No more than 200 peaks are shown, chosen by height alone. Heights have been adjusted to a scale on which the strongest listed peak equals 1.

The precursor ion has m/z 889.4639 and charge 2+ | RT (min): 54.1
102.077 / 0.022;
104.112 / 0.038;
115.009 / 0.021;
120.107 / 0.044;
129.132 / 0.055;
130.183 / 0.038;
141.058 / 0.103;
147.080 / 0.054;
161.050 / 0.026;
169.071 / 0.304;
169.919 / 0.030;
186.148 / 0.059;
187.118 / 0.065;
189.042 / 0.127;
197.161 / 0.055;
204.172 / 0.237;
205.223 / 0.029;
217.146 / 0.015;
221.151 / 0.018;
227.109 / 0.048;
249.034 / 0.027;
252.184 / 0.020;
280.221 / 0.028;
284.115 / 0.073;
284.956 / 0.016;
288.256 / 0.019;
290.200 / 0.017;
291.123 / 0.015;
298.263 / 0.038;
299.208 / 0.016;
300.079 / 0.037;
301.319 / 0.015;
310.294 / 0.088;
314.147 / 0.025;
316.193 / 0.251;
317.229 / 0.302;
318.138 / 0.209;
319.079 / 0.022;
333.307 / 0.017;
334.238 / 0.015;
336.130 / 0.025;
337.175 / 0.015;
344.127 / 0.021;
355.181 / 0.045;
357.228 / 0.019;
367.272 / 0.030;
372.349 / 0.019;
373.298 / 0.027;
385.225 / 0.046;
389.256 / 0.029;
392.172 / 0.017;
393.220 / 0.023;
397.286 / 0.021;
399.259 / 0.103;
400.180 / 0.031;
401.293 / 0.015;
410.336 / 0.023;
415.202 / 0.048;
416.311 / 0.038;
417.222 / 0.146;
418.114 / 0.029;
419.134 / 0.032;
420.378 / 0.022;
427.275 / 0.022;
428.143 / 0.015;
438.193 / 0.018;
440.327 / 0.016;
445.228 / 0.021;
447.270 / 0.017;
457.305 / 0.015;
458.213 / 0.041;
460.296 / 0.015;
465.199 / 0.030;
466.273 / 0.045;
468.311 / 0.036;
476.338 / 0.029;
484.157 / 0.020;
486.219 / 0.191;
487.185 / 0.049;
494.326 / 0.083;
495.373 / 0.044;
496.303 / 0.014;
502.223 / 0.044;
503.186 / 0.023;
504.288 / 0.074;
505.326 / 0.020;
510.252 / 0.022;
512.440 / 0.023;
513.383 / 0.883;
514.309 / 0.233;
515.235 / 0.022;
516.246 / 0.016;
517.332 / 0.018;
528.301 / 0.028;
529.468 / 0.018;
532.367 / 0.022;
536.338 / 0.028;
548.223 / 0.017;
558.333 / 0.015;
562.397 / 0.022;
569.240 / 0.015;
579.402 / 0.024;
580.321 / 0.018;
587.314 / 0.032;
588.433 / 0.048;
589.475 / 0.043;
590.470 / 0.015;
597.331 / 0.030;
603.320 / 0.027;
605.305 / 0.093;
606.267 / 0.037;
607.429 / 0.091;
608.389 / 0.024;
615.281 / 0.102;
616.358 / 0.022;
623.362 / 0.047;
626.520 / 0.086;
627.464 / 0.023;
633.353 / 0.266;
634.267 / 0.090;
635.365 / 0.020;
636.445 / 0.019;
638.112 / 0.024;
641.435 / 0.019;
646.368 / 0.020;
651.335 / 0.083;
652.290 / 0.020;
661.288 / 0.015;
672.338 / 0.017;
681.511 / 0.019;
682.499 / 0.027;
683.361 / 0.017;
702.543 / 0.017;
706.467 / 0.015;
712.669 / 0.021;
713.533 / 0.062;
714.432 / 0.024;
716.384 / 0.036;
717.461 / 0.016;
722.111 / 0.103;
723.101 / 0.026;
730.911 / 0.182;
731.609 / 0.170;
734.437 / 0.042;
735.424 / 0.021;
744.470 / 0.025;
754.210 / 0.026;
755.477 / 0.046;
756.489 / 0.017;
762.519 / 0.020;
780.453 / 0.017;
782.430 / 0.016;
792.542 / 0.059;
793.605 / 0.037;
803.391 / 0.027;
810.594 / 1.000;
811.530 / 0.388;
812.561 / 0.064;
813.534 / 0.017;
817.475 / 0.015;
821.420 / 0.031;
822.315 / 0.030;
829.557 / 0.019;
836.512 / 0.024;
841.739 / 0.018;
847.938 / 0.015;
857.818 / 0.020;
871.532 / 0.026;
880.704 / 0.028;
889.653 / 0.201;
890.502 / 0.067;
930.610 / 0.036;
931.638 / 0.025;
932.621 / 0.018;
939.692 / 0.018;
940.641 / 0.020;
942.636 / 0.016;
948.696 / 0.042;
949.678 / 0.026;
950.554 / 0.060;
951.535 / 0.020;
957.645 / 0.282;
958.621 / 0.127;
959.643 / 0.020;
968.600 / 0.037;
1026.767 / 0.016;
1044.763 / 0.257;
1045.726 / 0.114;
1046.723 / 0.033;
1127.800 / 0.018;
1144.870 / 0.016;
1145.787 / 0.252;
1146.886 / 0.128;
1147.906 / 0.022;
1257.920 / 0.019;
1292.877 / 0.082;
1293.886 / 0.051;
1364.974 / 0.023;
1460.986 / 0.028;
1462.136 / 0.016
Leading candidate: MGEPAFTSFPSLPVLGK (uncertain)
Observed mass: 1776.913 Da
Peak identities:
730.91 → y14++
399.26 → y4-NH3+
299.21 → y3-H2O+

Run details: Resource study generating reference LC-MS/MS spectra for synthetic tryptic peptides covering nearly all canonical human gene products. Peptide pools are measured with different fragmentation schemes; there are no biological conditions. Conditions of this sample: run type: standard. MS/MS fragmentation: HCD. Sample: chemically synthesised peptides.